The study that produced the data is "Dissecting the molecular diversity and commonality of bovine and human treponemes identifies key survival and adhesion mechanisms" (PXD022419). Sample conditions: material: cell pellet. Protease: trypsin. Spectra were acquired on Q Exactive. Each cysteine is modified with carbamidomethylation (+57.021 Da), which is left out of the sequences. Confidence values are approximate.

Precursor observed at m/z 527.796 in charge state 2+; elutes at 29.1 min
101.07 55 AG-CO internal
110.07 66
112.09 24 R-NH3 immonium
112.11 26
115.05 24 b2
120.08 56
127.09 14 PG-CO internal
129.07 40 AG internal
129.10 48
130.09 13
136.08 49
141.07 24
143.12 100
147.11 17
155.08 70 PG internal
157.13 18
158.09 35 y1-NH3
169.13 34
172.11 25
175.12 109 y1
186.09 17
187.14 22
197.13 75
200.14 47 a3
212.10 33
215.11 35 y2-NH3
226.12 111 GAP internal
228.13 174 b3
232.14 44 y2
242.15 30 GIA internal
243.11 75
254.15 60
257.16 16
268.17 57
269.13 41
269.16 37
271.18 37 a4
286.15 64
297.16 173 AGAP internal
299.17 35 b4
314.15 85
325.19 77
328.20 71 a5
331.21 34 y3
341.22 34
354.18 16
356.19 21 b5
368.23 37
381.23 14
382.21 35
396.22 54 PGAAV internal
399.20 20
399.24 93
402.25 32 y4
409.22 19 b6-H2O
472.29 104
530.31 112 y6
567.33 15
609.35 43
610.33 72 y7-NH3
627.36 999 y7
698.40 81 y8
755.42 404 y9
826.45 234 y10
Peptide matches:
1. GGIAGAPGAAVGR via the M+1 peak (prob. 0.90)
2. GIQFHPVTR (prob. 0.05)
Calculated mass: 1052.5727 Da